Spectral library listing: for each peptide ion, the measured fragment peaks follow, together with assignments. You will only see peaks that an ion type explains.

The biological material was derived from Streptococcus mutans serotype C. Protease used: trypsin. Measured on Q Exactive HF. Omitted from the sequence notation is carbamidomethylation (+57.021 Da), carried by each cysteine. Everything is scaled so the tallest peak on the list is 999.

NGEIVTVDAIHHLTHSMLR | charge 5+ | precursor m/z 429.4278
172.072 529 b(2)
175.119 673 y(1)
301.114 999 b(3)
414.199 225 b(4)
477.580 226 y(12)^3
497.764 536 y(8)^2
506.275 730 y(4)
566.294 490 y(9)^2
643.331 203 y(5)
707.360 154 y(12)-NH3^2
715.864 539 y(12)^2
744.380 607 y(6)
857.465 594 y(7)
994.521 466 y(8)
Probability: 99%